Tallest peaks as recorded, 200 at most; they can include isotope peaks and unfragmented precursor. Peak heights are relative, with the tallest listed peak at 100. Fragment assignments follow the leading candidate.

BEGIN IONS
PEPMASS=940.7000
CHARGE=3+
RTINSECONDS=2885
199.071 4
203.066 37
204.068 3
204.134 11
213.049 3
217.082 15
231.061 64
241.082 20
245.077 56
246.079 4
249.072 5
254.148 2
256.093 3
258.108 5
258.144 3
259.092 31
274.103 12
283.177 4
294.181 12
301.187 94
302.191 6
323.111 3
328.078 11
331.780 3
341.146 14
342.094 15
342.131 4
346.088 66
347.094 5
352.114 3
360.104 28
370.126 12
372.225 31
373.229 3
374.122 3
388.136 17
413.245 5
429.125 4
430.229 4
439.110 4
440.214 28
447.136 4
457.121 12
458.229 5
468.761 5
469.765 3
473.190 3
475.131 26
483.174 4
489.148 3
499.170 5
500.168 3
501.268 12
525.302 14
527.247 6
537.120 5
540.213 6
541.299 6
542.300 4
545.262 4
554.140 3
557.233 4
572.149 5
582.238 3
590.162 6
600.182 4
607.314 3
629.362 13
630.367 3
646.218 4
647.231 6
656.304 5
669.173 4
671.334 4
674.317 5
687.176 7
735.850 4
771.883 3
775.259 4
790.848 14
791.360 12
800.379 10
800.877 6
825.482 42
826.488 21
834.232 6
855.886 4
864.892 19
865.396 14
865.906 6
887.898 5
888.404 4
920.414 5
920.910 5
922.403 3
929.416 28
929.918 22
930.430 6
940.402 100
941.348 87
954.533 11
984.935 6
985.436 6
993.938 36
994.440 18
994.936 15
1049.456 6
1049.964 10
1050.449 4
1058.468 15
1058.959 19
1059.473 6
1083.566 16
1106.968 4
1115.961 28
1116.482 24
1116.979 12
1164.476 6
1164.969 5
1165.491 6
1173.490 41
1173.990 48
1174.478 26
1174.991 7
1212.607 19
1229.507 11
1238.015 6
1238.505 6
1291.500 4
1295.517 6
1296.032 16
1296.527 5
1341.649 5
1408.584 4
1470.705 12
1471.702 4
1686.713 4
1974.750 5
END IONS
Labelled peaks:
204.134 y_2+ +GK
301.187 y_3+ +P
372.225 y_4+ +A
501.268 y_5+ +E
629.362 y_6+ +K
825.482 y_8+ +PV
413.245 y_8++
954.533 y_9+ +E
1083.566 y_10+ +E
1212.607 y_11+ +E
1341.649 y_12+ +E
671.334 y_12++
1470.705 y_13+ +E
735.850 y_13++
800.379 y_14++ +E
864.892 y_15++ +E
929.416 y_16++ +E
993.938 y_17++ +E
1058.468 y_18++ +E
1115.961 y_19++ +D
1173.490 y_20++ +D
1238.015 y_21++ +E
1295.517 y_22++ +D
231.061 b_2+ +DD
346.088 b_3+ +D
475.131 b_4+ +E
590.162 b_5+ +D
834.232 b_7+ +DE
283.177 y_3-H2O+
468.761 y_9-H2O++
791.360 y_14-H2O++
855.886 y_15-H2O++
920.414 y_16-H2O++
984.935 y_17-H2O++
1049.456 y_18-H2O++
1106.968 y_19-H2O++
1164.476 y_20-H2O++
1229.507 y_21-NH3++
213.049 b_2-H2O+
328.078 b_3-H2O+
457.121 b_4-H2O+
572.149 b_5-H2O+
687.176 b_6-H2O+
203.066 a_2+
447.136 a_4+
217.082 int. DE-CO
241.082 int. EE-H2O
245.077 int. DE
258.144 int. KE
259.092 int. EE
342.094 int. DDE-H2O
360.104 int. DDE
370.126 int. EEE-H2O
374.122 int. DEE
388.136 int. EEE
489.148 int. EDDE
525.302 int. PVKEA
204.068 a_2+ 13C
246.079 int. DE 13C
302.191 y_3+ 13C
347.094 b_3+ 13C
373.229 y_4+ 13C
630.367 y_6+ 13C
800.877 y_14++ 13C
826.488 y_8+ 13C
865.396 y_15++ 13C
920.910 y_16-H2O++ 13C
929.918 y_16++ 13C
985.436 y_17-H2O++ 13C
994.440 y_17++ 13C
994.936 y_17++ 13C2
1049.964 y_18-H2O++ 13C
1164.969 y_20-H2O++ 13C
1173.990 y_20++ 13C
1471.702 y_13+ 13C
Likeliest peptide: DDDEDDEEEEEEEEEEPVKEAPGK (99%)
Modifications: none | Molecular formula: C112H166N26O59 | Theoretical neutral mass: 2819.0788 Da | Precursor mass error: -0.2 ppm | Explained intensity: 67% | Bond coverage: 20 of 23 | Species: Homo sapiens | Residues the ladder does not order: P17-V18, G23-K24

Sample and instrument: The biological material was derived from Homo sapiens. Precursors were fragmented using HCD.